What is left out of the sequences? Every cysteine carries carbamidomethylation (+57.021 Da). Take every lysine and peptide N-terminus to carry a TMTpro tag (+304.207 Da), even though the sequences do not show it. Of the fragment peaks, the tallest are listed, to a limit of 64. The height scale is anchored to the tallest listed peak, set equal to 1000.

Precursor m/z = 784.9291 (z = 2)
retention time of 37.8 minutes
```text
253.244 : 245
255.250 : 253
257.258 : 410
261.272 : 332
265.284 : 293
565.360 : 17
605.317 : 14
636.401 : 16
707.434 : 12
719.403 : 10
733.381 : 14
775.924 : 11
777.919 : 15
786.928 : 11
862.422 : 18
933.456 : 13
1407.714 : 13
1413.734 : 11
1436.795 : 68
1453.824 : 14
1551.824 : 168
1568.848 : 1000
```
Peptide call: GNEQEAAKN
Certainty: 0.90
Also possible: none
PTMs: only the fixed ones
Chemical formula: C53[13C]14H111N15[15N]4O23
Theoretical neutral mass: 1567.8451 Da
Mass error: -0.9 ppm
Share of listed intensity explained: 40%
Annotated peaks: 565.36 is y2, 636.40 is y3, 707.43 is y4, 605.32 is b3, 733.38 is b4, 862.42 is b5, 933.46 is b6, 1436.80 is b8, 775.92 is prec-H2O^2, 1568.85 is prec

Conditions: The origin of the sample is Cricetulus griseus. Conditions of this sample: run type: fraction series; strain: CHO-K1 GS; material: cells; extract: tryptic peptides, high pH reversed-phase fraction; fraction: fraction 1. Cleaved with trypsin. The spectra were recorded on timsTOF Pro.